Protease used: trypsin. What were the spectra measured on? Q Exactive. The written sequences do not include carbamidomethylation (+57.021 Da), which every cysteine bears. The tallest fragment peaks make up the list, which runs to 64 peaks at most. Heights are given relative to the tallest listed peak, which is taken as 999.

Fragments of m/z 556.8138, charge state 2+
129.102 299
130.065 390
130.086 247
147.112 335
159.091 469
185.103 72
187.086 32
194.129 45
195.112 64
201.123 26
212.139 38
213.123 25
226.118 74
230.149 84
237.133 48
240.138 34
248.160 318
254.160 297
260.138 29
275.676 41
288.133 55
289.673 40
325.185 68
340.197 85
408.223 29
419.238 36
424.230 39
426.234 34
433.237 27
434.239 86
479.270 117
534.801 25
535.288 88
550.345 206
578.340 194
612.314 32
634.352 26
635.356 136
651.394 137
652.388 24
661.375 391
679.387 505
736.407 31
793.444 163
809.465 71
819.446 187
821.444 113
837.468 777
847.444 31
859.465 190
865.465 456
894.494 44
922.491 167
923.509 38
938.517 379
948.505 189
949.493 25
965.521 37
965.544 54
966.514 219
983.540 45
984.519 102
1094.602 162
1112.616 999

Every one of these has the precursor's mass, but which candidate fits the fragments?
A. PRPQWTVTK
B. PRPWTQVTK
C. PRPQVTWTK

(C)
b and y ions that find a matching peak: 10 for A, 7 for B and 16 for C.

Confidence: 99%
Interpreted peaks:
| m/z | ion |
|---|---|
| 147.112 | y1 |
| 248.160 | y2 |
| 434.239 | y3 |
| 535.288 | y4 |
| 634.352 | y5 |
| 859.465 | y7 |
| 254.160 | b2 |
| 479.270 | b4 |
| 240.138 | b4^2 |
| 578.340 | b5 |
| 289.673 | b5^2 |
| 679.387 | b6 |
| 340.197 | b6^2 |
| 865.465 | b7 |
| 433.237 | b7^2 |
| 966.514 | b8 |
| 129.102 | y1-H2O |
| 130.086 | y1-NH3 |
| 230.149 | y2-H2O |
| 237.133 | b2-NH3 |
| 661.375 | b6-H2O |
| 424.230 | b7-H2O^2 |
| 948.505 | b8-H2O |
| 949.493 | b8-NH3 |
| 550.345 | a5 |
| 651.394 | a6 |
| 837.468 | a7 |
| 938.517 | a8 |
| 1112.616 | p |
| 201.123 | int VT |
| 226.118 | int PQ |
| 260.138 | int TW-CO |
| 288.133 | int TW |
| 325.185 | int PQV |
| 426.234 | int PQVT |
| 612.314 | int PQVTW |
| 159.091 | Imm-W |